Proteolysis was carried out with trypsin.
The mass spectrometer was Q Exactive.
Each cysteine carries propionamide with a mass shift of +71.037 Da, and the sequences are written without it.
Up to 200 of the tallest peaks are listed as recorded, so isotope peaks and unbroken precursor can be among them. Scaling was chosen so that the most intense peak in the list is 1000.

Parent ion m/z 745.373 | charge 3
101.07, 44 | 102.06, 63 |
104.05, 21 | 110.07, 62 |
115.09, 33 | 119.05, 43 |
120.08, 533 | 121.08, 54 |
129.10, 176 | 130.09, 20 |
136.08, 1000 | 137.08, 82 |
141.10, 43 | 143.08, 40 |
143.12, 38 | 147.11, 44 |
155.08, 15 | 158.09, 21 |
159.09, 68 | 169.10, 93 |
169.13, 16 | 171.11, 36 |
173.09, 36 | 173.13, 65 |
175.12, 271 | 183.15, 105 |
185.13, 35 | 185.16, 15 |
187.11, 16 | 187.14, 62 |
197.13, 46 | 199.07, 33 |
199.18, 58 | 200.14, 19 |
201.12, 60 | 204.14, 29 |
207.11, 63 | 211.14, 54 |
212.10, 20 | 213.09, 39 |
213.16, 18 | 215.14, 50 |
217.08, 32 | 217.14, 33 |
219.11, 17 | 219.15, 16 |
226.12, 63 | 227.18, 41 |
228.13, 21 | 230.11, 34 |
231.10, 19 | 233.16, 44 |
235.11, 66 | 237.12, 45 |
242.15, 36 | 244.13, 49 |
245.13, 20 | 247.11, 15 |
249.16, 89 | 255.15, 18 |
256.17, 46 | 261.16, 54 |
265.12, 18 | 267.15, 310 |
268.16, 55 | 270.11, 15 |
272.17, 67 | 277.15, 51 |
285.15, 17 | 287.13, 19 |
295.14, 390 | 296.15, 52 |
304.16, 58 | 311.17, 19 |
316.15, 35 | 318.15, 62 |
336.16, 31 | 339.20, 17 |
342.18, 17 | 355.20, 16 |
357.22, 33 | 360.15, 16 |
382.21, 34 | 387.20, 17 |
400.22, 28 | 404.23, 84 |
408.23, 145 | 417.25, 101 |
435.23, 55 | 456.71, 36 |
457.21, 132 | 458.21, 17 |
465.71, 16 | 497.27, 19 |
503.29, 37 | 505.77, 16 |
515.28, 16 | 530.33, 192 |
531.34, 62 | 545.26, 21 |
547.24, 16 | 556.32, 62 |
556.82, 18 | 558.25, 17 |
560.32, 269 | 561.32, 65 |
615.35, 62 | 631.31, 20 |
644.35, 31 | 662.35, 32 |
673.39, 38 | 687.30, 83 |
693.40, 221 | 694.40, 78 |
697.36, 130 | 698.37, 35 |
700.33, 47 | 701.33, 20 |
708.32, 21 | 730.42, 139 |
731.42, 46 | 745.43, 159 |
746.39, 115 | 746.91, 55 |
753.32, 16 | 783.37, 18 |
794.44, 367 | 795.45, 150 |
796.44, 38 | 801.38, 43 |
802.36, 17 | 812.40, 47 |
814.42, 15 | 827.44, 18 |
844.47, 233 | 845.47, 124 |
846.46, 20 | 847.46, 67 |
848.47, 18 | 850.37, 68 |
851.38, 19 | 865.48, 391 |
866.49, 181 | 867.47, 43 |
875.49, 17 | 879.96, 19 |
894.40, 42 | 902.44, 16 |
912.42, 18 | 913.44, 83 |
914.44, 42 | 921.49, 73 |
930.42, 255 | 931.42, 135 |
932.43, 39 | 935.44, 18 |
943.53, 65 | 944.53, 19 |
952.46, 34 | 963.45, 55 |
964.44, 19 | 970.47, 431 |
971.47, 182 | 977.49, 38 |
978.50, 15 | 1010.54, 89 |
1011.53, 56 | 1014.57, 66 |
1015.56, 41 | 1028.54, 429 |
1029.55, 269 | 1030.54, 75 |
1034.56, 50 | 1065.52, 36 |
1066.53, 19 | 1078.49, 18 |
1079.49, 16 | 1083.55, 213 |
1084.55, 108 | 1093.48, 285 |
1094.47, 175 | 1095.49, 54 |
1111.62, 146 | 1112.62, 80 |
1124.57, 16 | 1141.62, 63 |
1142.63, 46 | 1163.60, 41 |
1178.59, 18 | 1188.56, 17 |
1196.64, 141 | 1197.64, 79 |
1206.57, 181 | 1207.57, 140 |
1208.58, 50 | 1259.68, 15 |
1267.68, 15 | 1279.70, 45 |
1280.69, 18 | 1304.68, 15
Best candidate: KDPPFDTEYIYATYILER
ID confidence: firm, 99%
Chemical formula: C105H152N22O32
Explained intensity: 50%
Backbone bonds with an ion: 13 of 17
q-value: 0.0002
Residues the ladder does not order: K1-D2, P3-D6
Identified fragments:
102.06	immonium E
120.08	immonium F
121.08	immonium F isotope
136.08	immonium Y
137.08	immonium Y isotope
155.08	internal-AT-H2O
158.09	y1-NH3
173.09	internal-AT
175.12	y1
199.07	internal-DT-H2O
199.18	internal-IL-CO
207.11	internal-YA-CO
213.09	internal-DP
217.08	internal-DT
217.14	internal-PF-CO
226.12	b2-H2O
227.18	internal-IL
231.10	internal-TE
235.11	internal-YA
237.12	internal-TY-CO
244.13	b2
245.13	internal-PF
247.11	internal-TY-H2O
249.16	internal-YI-CO
265.12	internal-TY
277.15	internal-YI
287.13	y2-NH3
304.16	y2
318.15	internal-YAT-H2O
336.16	internal-YAT
342.18	internal-PPF
400.22	y3-NH3
417.25	y3
456.71	b8-H2O 2+
457.21	internal-DPPF
458.21	internal-DPPF isotope
465.71	b8 2+
505.77	y8-H2O 2+
530.33	y4
531.34	y4 isotope
547.24	b9 2+
558.25	internal-PPFDT
687.30	internal-PPFDTE
693.40	y5
694.40	y5 isotope
700.33	b6
701.33	b6 isotope
783.37	b7-H2O
794.44	y6
795.45	y6 isotope
796.44	y6 2nd isotope
801.38	b7
847.46	y7-H2O
848.47	y7-H2O isotope
865.48	y7
866.49	y7 isotope
912.42	b8-H2O
930.42	b8
931.42	b8 isotope
932.43	b8 2nd isotope
1010.54	y8-H2O
1011.53	y8-NH3
1028.54	y8
1029.55	y8 isotope
1030.54	y8 2nd isotope
1093.48	b9
1141.62	y9
1142.63	y9 isotope
1188.56	b10-H2O
1206.57	b10
1207.57	b10 isotope
1208.58	b10 2nd isotope
1304.68	y10